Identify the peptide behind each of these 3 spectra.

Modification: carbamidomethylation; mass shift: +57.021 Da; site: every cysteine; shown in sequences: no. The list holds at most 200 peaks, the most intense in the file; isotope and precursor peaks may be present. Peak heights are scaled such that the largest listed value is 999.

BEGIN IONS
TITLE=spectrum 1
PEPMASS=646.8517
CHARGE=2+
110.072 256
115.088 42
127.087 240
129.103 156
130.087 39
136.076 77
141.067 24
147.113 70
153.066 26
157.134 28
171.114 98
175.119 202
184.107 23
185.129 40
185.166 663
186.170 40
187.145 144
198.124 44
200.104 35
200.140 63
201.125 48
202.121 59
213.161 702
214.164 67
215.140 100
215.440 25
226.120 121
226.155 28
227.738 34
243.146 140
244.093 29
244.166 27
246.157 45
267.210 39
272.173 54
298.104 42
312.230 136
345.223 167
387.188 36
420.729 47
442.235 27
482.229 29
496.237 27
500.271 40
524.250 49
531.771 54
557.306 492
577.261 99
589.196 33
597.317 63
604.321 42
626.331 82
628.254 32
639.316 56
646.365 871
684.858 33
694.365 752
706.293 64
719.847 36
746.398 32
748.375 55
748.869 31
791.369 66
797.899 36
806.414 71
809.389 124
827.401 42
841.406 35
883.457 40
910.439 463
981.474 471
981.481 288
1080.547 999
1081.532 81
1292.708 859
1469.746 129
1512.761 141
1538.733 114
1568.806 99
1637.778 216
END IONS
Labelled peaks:
y1 +R	175.12
y2 +A	246.16
y3 +V	345.22
y5 +PD	557.31
y6 +H	694.37
y7 +D	809.39
y8 +T	910.44
y9 +A	981.47
y10 +V	1080.55
y11++ +I	597.32
b2 +VI	213.16
b3 +V	312.23
y4-H2O	442.24
y9-H2O++	482.23
y10-H2O++	531.77
a2	185.17
internal VA	171.11
internal VATD	387.19
Imm-H	110.07
a2 isotope	186.17
b2 isotope	214.16
Leading candidate: VIVATDHPDVAR
Probability correct: 0.99

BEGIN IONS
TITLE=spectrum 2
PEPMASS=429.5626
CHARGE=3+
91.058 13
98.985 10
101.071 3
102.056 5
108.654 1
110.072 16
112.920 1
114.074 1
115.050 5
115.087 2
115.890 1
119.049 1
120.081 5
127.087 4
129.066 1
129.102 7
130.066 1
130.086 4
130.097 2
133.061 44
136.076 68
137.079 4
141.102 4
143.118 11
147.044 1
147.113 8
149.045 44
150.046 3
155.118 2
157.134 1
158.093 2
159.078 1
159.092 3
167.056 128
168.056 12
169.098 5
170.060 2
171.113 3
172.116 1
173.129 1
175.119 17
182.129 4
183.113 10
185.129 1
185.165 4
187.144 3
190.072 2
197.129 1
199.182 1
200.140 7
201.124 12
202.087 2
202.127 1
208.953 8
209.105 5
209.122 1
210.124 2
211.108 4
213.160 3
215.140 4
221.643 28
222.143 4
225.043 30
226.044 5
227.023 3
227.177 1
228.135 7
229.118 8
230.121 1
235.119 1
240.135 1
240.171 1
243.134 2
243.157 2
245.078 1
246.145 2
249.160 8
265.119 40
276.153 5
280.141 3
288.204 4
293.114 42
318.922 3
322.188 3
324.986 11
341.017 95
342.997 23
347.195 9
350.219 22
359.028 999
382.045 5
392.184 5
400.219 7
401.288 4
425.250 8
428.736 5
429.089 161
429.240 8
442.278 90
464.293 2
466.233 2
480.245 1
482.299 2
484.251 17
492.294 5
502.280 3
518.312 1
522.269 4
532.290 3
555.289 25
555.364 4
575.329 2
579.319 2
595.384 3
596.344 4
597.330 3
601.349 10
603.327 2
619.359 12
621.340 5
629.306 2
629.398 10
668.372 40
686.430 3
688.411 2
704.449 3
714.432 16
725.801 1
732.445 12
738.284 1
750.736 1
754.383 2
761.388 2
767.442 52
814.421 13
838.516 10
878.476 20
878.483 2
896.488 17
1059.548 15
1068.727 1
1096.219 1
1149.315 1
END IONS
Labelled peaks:
y1 +K	147.11
y2 +E	276.15
y3 +A	347.20
y4 +H	484.25
y5 +A	555.29
y6 +L	668.37
y7 +V	767.44
y8 +E	896.49
y9 +Y	1059.55
b2 +GG	115.05
b3 +I	228.14
y1-H2O	129.10
y1-NH3	130.09
y2-NH3++	130.07
y8-H2O	878.48
b3-H2O	210.12
a3	200.14
Imm-E	102.06
Imm-H	110.07
Imm-Y	136.08
Imm-Y isotope	137.08
Leading candidate: GGIYEVLAHAEK
Probability correct: 0.90

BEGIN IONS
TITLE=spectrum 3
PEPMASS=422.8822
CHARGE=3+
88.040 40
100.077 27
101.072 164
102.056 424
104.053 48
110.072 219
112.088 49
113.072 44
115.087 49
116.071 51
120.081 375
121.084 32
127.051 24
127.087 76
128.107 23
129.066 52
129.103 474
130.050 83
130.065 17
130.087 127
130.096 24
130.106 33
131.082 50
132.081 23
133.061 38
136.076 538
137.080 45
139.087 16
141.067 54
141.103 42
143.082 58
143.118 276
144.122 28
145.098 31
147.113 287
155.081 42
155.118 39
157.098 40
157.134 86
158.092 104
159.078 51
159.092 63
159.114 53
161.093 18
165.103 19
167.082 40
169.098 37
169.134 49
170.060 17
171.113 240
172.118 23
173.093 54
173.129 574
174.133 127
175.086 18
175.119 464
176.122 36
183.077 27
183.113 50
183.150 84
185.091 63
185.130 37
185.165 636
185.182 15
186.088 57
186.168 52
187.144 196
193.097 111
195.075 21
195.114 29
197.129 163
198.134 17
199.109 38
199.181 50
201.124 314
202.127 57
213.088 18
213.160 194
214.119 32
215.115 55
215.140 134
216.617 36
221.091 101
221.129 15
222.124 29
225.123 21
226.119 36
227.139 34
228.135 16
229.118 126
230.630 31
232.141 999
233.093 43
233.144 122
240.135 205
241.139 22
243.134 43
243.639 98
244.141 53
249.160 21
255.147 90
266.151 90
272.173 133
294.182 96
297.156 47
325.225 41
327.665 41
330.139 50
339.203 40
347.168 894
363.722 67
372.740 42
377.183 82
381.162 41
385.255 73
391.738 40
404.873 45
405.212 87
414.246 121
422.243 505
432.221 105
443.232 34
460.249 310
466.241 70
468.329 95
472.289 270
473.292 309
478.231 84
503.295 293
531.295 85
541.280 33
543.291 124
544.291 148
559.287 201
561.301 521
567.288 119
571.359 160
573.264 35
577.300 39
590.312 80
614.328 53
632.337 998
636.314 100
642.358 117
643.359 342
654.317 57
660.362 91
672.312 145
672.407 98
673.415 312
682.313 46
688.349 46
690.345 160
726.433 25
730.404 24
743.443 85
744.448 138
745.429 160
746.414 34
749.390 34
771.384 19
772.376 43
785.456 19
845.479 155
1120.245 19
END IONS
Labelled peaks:
y1 +R	175.12
y2 +G	232.14
y3 +D	347.17
y4 +L	460.25
y4++	230.63
y5 +T	561.30
y6 +E	690.35
b4	478.23
b5 +V	577.30
y1-NH3	158.09
y2-NH3	215.12
y3-NH3	330.14
y5-H2O	543.29
b2-H2O	240.14
b3-H2O	297.16
b5-H2O	559.29
a1	102.06
Imm-D	88.04
Imm-R-NH3	112.09
Imm-Y	136.08
Imm-Y isotope	137.08
y1 isotope	176.12
y2 isotope	233.14
b2-H2O isotope	241.14
Leading candidate: EKGYVETLDGR
Probability correct: 0.99

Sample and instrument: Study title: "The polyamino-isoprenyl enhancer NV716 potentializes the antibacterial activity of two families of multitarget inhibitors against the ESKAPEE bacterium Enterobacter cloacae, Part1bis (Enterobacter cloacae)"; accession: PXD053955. The material is from Enterobacter cloacae. Cleavage enzyme: trypsin. MS used: Q Exactive Plus. Fragment m/z values are singly charged equivalents where a charge could be assigned, and as recorded otherwise.